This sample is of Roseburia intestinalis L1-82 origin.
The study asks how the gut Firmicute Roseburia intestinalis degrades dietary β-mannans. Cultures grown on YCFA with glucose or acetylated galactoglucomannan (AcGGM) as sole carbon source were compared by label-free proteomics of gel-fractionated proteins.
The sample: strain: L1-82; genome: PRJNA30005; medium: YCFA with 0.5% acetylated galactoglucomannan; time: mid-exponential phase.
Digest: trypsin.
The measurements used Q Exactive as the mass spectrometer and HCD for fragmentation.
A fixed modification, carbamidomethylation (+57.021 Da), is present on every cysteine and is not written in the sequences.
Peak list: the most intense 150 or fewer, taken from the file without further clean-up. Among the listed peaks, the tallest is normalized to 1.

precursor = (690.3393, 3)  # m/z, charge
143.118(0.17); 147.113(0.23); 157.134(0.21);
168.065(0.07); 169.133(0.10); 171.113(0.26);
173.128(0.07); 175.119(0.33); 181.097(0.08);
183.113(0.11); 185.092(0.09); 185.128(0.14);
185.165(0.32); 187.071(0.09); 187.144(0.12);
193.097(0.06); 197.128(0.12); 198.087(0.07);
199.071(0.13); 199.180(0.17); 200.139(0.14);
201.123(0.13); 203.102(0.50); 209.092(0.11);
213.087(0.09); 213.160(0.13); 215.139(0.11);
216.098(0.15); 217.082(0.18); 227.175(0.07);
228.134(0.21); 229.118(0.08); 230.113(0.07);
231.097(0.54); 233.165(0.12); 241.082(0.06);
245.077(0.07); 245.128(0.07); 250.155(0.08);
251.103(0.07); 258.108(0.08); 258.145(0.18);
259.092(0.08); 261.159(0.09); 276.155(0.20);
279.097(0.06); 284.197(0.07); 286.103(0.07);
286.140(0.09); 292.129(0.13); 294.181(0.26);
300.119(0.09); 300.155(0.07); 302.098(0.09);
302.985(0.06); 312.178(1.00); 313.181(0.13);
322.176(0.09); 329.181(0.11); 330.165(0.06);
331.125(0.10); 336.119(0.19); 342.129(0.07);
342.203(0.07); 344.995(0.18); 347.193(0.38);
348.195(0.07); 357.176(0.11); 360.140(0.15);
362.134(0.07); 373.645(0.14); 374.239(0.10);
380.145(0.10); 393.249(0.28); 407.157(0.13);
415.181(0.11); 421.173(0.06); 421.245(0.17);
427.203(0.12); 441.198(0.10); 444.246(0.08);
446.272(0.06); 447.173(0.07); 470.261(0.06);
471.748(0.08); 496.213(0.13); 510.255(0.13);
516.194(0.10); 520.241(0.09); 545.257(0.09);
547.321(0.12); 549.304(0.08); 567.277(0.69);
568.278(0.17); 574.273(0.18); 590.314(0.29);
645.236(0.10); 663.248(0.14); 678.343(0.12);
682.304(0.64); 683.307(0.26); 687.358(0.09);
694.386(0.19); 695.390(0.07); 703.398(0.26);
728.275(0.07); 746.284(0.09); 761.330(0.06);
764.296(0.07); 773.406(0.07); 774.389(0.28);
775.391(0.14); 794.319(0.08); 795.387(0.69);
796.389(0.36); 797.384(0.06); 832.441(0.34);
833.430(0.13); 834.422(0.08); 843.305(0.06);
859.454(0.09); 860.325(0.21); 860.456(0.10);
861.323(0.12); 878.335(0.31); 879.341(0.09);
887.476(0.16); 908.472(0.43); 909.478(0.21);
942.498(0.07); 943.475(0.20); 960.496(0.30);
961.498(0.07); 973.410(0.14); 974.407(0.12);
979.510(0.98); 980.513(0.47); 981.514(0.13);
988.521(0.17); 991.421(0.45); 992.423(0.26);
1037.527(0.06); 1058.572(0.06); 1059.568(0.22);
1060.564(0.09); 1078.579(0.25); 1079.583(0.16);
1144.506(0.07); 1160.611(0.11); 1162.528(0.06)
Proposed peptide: TEESSETNLVALLDGYAEK (confidence 0.99)
Modifications: none; Chemical formula: C88H141N21O36; Calculated monoisotopic mass: 2067.9848 Da; Share of listed intensity explained: 46%; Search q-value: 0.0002; Protein match: Formate acetyltransferase (pflB, C7G8N9); Precursor neutral mass: 2067.996 Da
Ion assignments: y1 147.113 | a2 203.102 | b2-H2O 213.087 | b2 231.097 | y2-H2O 258.145 | y2 276.155 | internal LVA 284.197 | internal LDG 286.140 | internal GYA 292.129 | y3-H2O 329.181 | y3-NH3 330.165 | internal DGY 336.119 | b3-H2O 342.129 | internal LLD 342.203 | y3 347.193 | y3 isotope 348.195 | b3 360.140 | internal DGYA 407.157 | internal GYAE 421.173 | b4 447.173 | y4 510.255 | b5-H2O 516.194 | y5 567.277 | y5 isotope 568.278 | b6-H2O 645.236 | b6 663.248 | y6 682.304 | y6 isotope 683.307 | b7-H2O 746.284 | b7 764.296 | y7 795.387 | y7 isotope 796.389 | b8-H2O 860.325 | b8-H2O isotope 861.323 | b8 878.335 | b8 isotope 879.341 | y8 908.472 | y8 isotope 909.478 | b9-H2O 973.410 | b9-H2O isotope 974.407 | y9 979.510 | y9 isotope 980.513 | y9 2nd isotope 981.514 | b9 991.421 | b9 isotope 992.423 | y10 1078.579 | y10 isotope 1079.583 | b11-NH3 1144.506